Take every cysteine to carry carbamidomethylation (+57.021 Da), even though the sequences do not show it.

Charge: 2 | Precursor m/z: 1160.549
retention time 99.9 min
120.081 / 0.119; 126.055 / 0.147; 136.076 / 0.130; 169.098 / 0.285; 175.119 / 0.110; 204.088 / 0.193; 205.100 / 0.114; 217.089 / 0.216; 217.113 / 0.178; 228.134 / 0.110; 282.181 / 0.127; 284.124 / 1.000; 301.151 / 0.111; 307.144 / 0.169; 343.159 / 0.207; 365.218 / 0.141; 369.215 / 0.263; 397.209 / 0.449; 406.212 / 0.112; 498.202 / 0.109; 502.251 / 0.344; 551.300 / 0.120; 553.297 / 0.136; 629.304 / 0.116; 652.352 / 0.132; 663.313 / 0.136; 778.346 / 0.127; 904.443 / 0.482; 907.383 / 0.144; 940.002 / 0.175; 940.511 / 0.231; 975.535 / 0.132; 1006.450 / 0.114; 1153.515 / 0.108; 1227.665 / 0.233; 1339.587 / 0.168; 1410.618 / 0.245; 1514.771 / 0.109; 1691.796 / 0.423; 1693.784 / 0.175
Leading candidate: TMPADLPAIAADFVEDQEVCK - secure, 99%
PTMs: only the fixed ones | Chemical formula: C100H158N24O35S2 | Monoisotopic mass: 2319.0763 Da | Protein: Albumin (Alb, P07724) | Protein positions: 321-341 | Observed mass: 2319.083 Da | Order not shown by the fragments: T1-L6, P7-I9, A11-D12, Q17-E18, C20-K21
Peak assignments: 120.081: imm F, 205.100: a2, 282.181: LPA internal, 284.124: PAD internal, 307.144: y2, 397.209: PADL internal, 406.212: y3, 498.202: b5-H2O, 663.313: y5, 778.346: y6, 907.383: y7, 1006.450: y8, 1153.515: y9, 1339.587: y11, 1410.618: y12, 1691.796: y15

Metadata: The study covers Homo sapiens and Mus musculus. Peptides were produced with trypsin as the protease. Fragmentation was done with HCD.